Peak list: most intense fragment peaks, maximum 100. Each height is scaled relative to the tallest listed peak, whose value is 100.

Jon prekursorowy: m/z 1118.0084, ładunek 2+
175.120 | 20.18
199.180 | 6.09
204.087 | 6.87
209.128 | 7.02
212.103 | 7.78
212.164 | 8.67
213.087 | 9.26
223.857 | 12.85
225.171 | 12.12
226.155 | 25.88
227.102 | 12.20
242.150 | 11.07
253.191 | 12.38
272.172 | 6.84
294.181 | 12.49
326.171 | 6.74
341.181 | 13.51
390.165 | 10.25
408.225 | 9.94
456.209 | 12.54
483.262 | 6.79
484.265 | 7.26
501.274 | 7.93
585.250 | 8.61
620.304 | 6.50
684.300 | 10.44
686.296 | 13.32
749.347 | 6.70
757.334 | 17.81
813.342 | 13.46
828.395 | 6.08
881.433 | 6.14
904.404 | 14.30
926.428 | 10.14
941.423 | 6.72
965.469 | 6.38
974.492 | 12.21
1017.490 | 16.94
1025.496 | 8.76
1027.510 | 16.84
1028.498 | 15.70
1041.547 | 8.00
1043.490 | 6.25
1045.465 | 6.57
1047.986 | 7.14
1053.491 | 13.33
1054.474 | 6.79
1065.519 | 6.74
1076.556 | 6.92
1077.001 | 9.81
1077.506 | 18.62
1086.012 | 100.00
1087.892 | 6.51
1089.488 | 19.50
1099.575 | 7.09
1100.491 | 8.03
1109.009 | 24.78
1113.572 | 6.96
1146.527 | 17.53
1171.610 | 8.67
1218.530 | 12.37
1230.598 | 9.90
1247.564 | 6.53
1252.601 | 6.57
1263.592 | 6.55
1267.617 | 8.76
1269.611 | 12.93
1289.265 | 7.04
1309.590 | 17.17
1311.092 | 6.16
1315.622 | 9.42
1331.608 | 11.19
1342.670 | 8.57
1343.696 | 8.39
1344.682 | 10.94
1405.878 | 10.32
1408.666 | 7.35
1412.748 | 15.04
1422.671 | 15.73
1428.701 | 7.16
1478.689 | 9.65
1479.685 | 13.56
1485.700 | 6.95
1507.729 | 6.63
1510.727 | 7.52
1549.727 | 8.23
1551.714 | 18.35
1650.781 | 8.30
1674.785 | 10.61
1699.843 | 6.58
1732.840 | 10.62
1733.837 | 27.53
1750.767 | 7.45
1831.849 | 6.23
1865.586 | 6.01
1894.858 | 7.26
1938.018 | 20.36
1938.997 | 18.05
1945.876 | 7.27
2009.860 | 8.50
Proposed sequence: KPDDETAFLEYIEM[Oxidation]ENFK, probability 0.99
Modifications: oxidation on M14 | Elemental formula: C100H147N21O35S | Calculated monoisotopic mass: 2234.0089 Da | Mass error: -3.0 ppm | Bonds covered: 14 of 17 | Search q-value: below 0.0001 | From protein: Structural maintenance of chromosomes protein (SMC1, Q9VCD8) | Protein positions: 19-36 | Organism: Drosophila melanogaster
Fragment matches: 209.13 [b2-17], 226.16 [b2], 294.18 [y2], 341.18 [b3], 390.17 [internal IEM[Oxidation]], 408.23 [y3], 456.21 [b4], 585.25 [b5], 620.30 [y5-64], 684.30 [y5], 686.30 [b6], 749.35 [y6-64], 757.33 [b7], 813.34 [y6], 904.40 [b8], 926.43 [y7], 1017.49 [b9], 1025.50 [y8-64], 1086.01 [precursor-64^2], 1089.49 [y8], 1109.01 [precursor-18^2], 1146.53 [b10], 1218.53 [y9], 1267.62 [y10-64], 1309.59 [b11], 1331.61 [y10], 1422.67 [b12], 1478.69 [y11], 1479.69 [y11 isotope], 1549.73 [y12], 1551.71 [b13], 1650.78 [y13], 1894.86 [y15], 1945.88 [y16-64], 2009.86 [y16]

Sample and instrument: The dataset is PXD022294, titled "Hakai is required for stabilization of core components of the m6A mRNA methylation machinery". Taxon: Drosophila melanogaster. Conditions of this sample: strain: S2R+; material: cells; genotype: control knockdown (lacZ dsRNA). The protease here was trypsin. Acquisition details: instrument Q Exactive Plus, fragmentation HCD.